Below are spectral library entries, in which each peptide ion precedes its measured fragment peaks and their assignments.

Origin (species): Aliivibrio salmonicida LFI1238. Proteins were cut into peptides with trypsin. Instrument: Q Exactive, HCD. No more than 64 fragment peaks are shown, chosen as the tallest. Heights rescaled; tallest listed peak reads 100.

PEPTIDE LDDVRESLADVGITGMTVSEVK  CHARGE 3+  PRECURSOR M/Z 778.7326
(171.113 10) (GI internal)
(173.128 16)
(175.119 10)
(183.113 10)
(187.108 15) (VS internal)
(187.144 9) (IT-28 internal)
(197.128 6) (IT-18 internal)
(199.180 21)
(200.139 18)
(201.123 25) (a2)
(215.103 8) (DV internal)
(215.139 17) (IT internal)
(217.082 10) (ES internal)
(227.175 13)
(228.134 15)
(229.118 14) (b2)
(246.181 24) (y2)
(254.150 6)
(272.107 8) (TGM-18 internal)
(272.124 7) (DVG internal)
(272.161 25) (y5-18^2)
(290.117 8) (TGM internal)
(300.155 8) (LAD internal)
(311.171 21)
(316.151 7) (a3)
(329.181 8) (GITG internal)
(344.145 9) (b3)
(357.213 13) (y3-18)
(373.153 9)
(375.224 7) (y3)
(450.743 7)
(462.256 38) (y4)
(557.772 17) (b10^2)
(561.324 17) (y5)
(570.336 8)
(635.817 7) (b12^2)
(656.391 8)
(662.371 28) (y6)
(672.329 8)
(771.401 29) (b15^2)
(793.412 19) (y7)
(815.389 13) (b7)
(850.433 68) (y8)
(884.506 7)
(886.427 25)
(927.492 10)
(928.479 14) (b8)
(951.481 85) (y9)
(999.510 14) (b9)
(1001.446 14)
(1013.547 8)
(1014.547 12)
(1064.565 10) (y10)
(1096.524 7) (b10-18)
(1112.617 12)
(1113.619 17)
(1114.535 100) (b10)
(1121.587 36) (y11)
(1171.559 7)
(1213.607 16) (b11)
(1270.628 83) (b12)
(1327.750 10)
(1355.715 7) (a13)
(1383.714 7) (b13)
Assignment confidence: 99%

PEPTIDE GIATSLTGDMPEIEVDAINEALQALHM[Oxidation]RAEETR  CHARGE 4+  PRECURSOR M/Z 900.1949
(274.103 100) (TGD internal)
(276.166 67) (y2)
(284.160 16)
(286.139 13) (VDA internal)
(294.181 20)
(298.176 13)
(316.150 13)
(325.187 14) (b4-18)
(326.134 13)
(329.145 14)
(340.186 49) (PEI internal)
(341.181 18)
(343.197 27) (b4)
(353.218 14)
(358.143 12) (MPE internal)
(384.224 12) (ALQA internal)
(394.208 12)
(399.114 23)
(405.143 12) (TGDM internal)
(405.209 18) (y3)
(412.219 34) (b5-18)
(424.255 13)
(430.230 20) (b5)
(456.209 14)
(469.229 48) (PEIE internal)
(507.292 14)
(525.304 29) (b6-18)
(543.314 15) (b6)
(546.183 16)
(568.299 14) (PEIEV internal)
(626.351 15) (b7-18)
(683.324 20) (PEIEVD internal)
(735.877 13) (y12^2)
(739.397 17) (y13-64^2)
(771.396 28) (y13^2)
(803.917 16) (y14-64^2)
(835.917 21) (y14^2)
(860.939 54) (y15-64^2)
(884.438 40) (y23^3)
(892.939 84) (y15^2)
(917.483 28) (y16-64^2)
(929.439 27) (b10-18)
(947.448 15) (b10)
(949.480 50) (y16^2)
(953.000 47) (y17-64^2)
(984.999 54) (y17^2)
(1010.515 62) (y18-64^2)
(1034.003 13) (y18-17^2)
(1042.513 96) (y18^2)
(1060.048 44) (y19-64^2)
(1092.047 76) (y19^2)
(1116.062 15)
(1124.569 52) (y20-64^2)
(1148.064 20) (y20-17^2)
(1155.535 15) (b12-18)
(1156.568 93) (y20^2)
(1173.537 15) (b12)
(1181.112 26) (y21-64^2)
(1213.111 44) (y21^2)
(1245.635 13) (y22-64^2)
(1277.636 20) (y22^2)
(1286.642 12)
(1294.159 58) (y23-64^2)
(1326.158 90) (y23^2)
Assignment confidence: 99%

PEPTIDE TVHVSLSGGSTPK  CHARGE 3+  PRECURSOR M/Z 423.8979
(88.040 8)
(92.173 10)
(101.071 7)
(104.053 30)
(110.071 81) (Imm-H)
(117.066 13) (SG-28 internal)
(120.081 11)
(127.087 12)
(129.102 45) (y1-18)
(130.086 11) (y1-17)
(131.081 6)
(136.076 7)
(145.061 21) (SG internal)
(147.112 24) (y1)
(155.081 7)
(173.128 44) (a2)
(175.119 32)
(186.123 9)
(201.123 12) (b2)
(209.139 19) (VH-28 internal)
(219.080 6)
(226.154 21) (y2-18)
(230.077 8)
(237.134 35) (VH internal)
(238.118 8)
(244.092 11)
(244.165 100) (y2)
(255.145 6)
(257.160 8)
(262.645 7) (b5^2)
(264.642 8) (y6-18^2)
(274.187 6)
(276.145 7)
(283.139 11)
(297.647 7)
(305.189 10)
(306.156 12) (HVS-18 internal)
(308.674 6)
(314.674 8)
(317.163 7) (y7^2)
(324.165 11) (HVS internal)
(338.182 44) (b3)
(345.212 10) (y3)
(379.198 8)
(388.230 38)
(395.227 9)
(432.244 8) (y4)
(437.250 17) (b4)
(489.266 28) (y5)
(503.256 98)
(506.272 22) (b5-18)
(510.266 7)
(524.282 33) (b5)
(526.226 7)
(543.251 33)
(546.288 62) (y6)
(553.318 9)
(568.783 7)
(616.341 54)
(619.354 7) (b6-18)
(633.320 37) (y7)
(639.309 8)
(652.387 8)
(656.336 13)
Assignment confidence: 99%

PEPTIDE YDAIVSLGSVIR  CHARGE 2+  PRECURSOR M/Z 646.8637
(91.055 3)
(92.279 3)
(101.071 4)
(102.055 4)
(104.053 3)
(110.071 7)
(120.081 33)
(129.102 11)
(130.086 4)
(136.075 64) (Imm-Y)
(143.118 5) (LG-28 internal)
(147.113 7)
(157.133 21) (AI-28 internal)
(158.092 4) (y1-17)
(169.133 6)
(171.113 3) (LG internal)
(173.128 3) (SL-28 internal)
(175.119 25) (y1)
(185.128 11) (AI internal)
(185.165 14) (IV-28 internal)
(187.071 4) (DA internal)
(187.144 12)
(197.128 4)
(200.139 3)
(201.123 5) (SL internal)
(207.112 5)
(213.159 11) (IV internal)
(215.139 3)
(217.137 3)
(226.118 3)
(233.092 12)
(233.164 3)
(248.160 4)
(251.102 21) (a2)
(271.176 6) (y2-17)
(274.118 6)
(279.097 100) (b2)
(288.202 4) (y2)
(292.128 3)
(300.155 11) (DAI internal)
(304.128 3)
(316.150 3)
(350.134 92) (b3)
(378.165 6)
(399.223 4) (DAIV internal)
(417.212 10)
(426.233 3)
(435.223 13) (a4)
(444.292 4)
(449.202 5)
(461.203 3)
(463.219 7) (b4)
(474.302 5) (y4)
(531.324 33) (y5)
(532.240 5)
(588.309 3)
(644.408 16) (y6)
(731.439 65) (y7)
(745.382 4)
(758.414 4)
(830.508 70) (y8)
(858.469 3)
(943.591 11) (y9)
(1014.628 9) (y10)
Assignment confidence: 99%

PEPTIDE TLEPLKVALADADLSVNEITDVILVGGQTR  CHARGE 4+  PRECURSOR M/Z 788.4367
(216.143 3)
(217.082 3) (TD internal)
(226.082 3) (NE-18 internal)
(227.175 3) (IL internal)
(243.134 2) (LE internal)
(244.093 11) (NE internal)
(259.140 4) (y2-17)
(276.166 5) (y2)
(298.139 3) (DLS-18 internal)
(300.155 2) (LAD internal)
(301.149 2) (SVN internal)
(302.098 6) (DAD internal)
(316.150 4) (DLS internal)
(339.239 7) (PLK internal)
(343.161 3) (VNE internal)
(344.181 14) (b3)
(357.177 7) (NEI internal)
(373.135 4) (ADAD internal)
(404.225 3) (y3)
(429.234 3) (ITDV internal)
(430.193 5) (SVNE internal)
(461.246 25) (y4)
(486.220 4)
(497.782 2)
(501.241 4) (y5-17)
(509.345 3) (PLKVA internal)
(518.268 100) (y5)
(542.319 2)
(543.278 3)
(554.319 2) (b5)
(555.241 2)
(573.251 3)
(576.338 3) (b11^2)
(600.307 2) (y6-17)
(617.336 58) (y6)
(622.428 7) (PLKVAL internal)
(669.368 6) (b13^2)
(672.319 4)
(693.465 6)
(730.420 42) (y7)
(733.466 2)
(760.419 4) (b15-18^2)
(769.426 3) (b15^2)
(781.481 5) (b7)
(785.403 3)
(808.491 7)
(843.504 28) (y8)
(852.518 6) (b8)
(858.416 2)
(879.529 3)
(940.504 5) (b18^2)
(942.573 6) (y9)
(965.603 6) (b9)
(994.556 13)
(1036.640 4) (b10)
(1057.599 7) (y10)
(1105.588 2)
(1107.644 2)
(1123.598 5)
(1151.667 5) (b11)
(1158.648 15) (y11)
(1271.732 4) (y12)
(1337.731 12) (b13)
(1450.814 3) (b14)
Assignment confidence: 99%

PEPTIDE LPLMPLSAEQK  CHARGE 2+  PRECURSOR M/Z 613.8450
(86.097 91) (Imm-L/I)
(87.056 4)
(88.040 6)
(101.071 4) (Imm-Q)
(102.055 11) (Imm-E)
(104.053 7) (Imm-M)
(110.072 8)
(120.081 48)
(129.102 29) (y1-18)
(130.050 4)
(130.065 3)
(130.086 12) (y1-17)
(136.076 21)
(143.118 6)
(147.113 17) (y1)
(148.060 7)
(157.061 3)
(157.133 11)
(159.076 4) (SA internal)
(169.133 4)
(171.076 8)
(171.149 3)
(174.055 3)
(175.119 14)
(183.149 62) (a2)
(185.128 8)
(201.123 4) (LS internal)
(203.066 3)
(204.134 7)
(211.144 100) (b2)
(217.137 4)
(233.128 7)
(235.119 4)
(240.134 4)
(257.160 5) (y2-18)
(258.145 10) (y2-17)
(275.171 7) (y2)
(298.176 3) (PLS internal)
(306.217 4) (b3-18)
(324.228 23) (b3)
(334.138 3)
(342.184 18) (PLM internal)
(379.270 8)
(382.176 5)
(386.203 4) (y3-18)
(386.713 6) (y7^2)
(401.184 3)
(404.213 5) (y3)
(427.273 5) (a4)
(455.268 7) (b4)
(475.250 3) (y4)
(498.256 7) (PLSAE internal)
(540.241 8)
(557.303 6) (y10^2)
(561.747 5)
(562.285 8) (y5)
(618.310 3)
(626.316 5) (PLSAEQ internal)
(675.367 3) (y6)
(703.305 6)
(772.419 55) (y7)
(800.356 8)
(903.459 14) (y8)
(1016.545 6) (y9)
Assignment confidence: 99%